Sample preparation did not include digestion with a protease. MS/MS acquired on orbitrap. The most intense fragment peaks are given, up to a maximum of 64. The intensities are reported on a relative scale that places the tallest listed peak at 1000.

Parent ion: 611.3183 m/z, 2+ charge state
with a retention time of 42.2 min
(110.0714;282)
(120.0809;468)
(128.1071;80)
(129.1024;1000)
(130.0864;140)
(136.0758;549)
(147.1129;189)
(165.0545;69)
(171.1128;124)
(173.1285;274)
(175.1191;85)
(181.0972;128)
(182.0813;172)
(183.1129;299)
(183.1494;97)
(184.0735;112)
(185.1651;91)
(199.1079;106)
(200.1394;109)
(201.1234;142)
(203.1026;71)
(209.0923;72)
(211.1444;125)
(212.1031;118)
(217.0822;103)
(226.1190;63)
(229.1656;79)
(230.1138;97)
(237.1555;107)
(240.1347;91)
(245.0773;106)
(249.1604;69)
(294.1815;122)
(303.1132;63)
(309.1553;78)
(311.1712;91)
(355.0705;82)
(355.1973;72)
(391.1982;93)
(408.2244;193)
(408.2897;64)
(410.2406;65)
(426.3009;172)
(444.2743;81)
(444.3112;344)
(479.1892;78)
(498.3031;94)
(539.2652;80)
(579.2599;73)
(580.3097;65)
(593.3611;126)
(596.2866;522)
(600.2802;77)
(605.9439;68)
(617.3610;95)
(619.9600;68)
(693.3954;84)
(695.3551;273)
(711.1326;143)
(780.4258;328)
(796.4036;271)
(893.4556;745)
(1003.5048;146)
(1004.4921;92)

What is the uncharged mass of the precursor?
With 1.00728 as the proton mass, (m/z − 1.00728) × 2 = 1220.622 Da.

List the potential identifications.
VTQPTVGMNFK 99%

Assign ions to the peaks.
{"129.1024": "y1-H2O", "893.4556": "y8", "596.2866": "y5", "120.0809": "Imm-F", "183.1129": "b2-H2O", "173.1285": "a2", "695.3551": "y6", "796.4036": "y7", "408.2244": "y3", "147.1129": "y1", "1003.5048": "y9-H2O", "201.1234": "b2", "130.0864": "y1-NH3", "294.1815": "y2", "391.1982": "y3-NH3", "1004.4921": "y9-NH3", "311.1712": "b3-H2O", "539.2652": "y4", "600.2802": "internal-PTVGMN", "579.2599": "y5-NH3", "355.1973": "internal-PTVG", "303.1132": "internal-GMN"}

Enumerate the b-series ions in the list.
b2.

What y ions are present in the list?
y1, y2, y3, y4, y5, y6, y7 and y8.